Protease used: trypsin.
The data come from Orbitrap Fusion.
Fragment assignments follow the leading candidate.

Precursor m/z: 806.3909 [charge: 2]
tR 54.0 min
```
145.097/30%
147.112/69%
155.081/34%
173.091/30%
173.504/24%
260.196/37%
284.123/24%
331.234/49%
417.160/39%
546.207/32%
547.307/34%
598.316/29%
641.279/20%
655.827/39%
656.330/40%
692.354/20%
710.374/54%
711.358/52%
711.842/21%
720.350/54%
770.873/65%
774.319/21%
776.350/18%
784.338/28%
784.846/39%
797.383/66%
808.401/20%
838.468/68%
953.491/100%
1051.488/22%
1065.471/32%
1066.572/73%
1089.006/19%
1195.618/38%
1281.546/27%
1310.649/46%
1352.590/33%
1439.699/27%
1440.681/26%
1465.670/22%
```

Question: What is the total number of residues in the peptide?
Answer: It contains 14 residues.

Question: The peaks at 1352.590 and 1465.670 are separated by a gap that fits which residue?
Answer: A residue mass of 113.084, that of leucine or isoleucine (L/I), matches the observed gap of 113.080.

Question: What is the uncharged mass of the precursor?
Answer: 1610.767 Da, the result of (m/z minus 1.00728) times 2.

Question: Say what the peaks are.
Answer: 147.112 [y(1) +K], 260.196 [y(2) +L], 331.234 [y(3) +A], 547.307 [y(5) +SE], 710.374 [y(6) +Y], 838.468 [y(7) +K], 953.491 [y(8) +D], 1066.572 [y(9) +L], 1195.618 [y(10) +E], 598.316 [y(10)++], 1310.649 [y(11) +D], 655.827 [y(11)++], 1439.699 [y(12) +E], 720.350 [y(12)++], 770.873 [y(13)++ +T], 173.091 [b(2) +AT], 417.160 [b(4) +ED], 546.207 [b(5) +E], 774.319 [b(7) +LD], 1065.471 [b(9) +KY], 1281.546 [b(11) +SE], 641.279 [b(11)++], 1352.590 [b(12) +A], 1465.670 [b(13) +L], 692.354 [y(6)-H2O], 711.842 [y(12)-NH3++], 155.081 [b(2)-H2O], 284.123 [b(3)-H2O], 145.097 [a(2)], 797.383 [precursor-H2O++], 656.330 [y(11)++ isotope]

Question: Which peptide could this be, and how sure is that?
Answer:
#1 ATEDELDKYSEALK, 99%

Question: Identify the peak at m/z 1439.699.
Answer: m/z 1439.699 is assigned as y(12), that is, the last 12 residues (EDELDKYSEALK), charge 1+.

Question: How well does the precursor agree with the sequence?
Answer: We calculate m/z 806.3910, so the error is -0.2 ppm.